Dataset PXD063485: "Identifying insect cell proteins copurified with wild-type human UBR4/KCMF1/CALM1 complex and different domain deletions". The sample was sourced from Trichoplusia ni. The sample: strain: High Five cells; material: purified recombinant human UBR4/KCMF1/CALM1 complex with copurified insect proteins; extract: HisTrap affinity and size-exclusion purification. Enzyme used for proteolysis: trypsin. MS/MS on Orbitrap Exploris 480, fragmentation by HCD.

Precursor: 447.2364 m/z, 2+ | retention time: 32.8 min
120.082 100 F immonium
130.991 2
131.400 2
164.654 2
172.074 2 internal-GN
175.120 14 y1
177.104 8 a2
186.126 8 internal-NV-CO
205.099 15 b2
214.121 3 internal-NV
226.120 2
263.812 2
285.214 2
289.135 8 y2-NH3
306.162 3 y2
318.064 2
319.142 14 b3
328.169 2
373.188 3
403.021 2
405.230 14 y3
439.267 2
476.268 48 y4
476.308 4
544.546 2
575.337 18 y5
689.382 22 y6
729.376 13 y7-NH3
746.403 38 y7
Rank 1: FGNVAVMR
Confidence: 0.99
Formula: C39H64N12O10S
Theoretical neutral mass: 892.4589 Da
Share of listed intensity explained: 91%
Backbone bonds with an ion: 7 of 7
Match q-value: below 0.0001
From protein: Splicing factor 3B subunit 3 (LOC113496785, A0A7E5VUV2)
Position in protein: 1051-1058
Order not shown by the fragments: none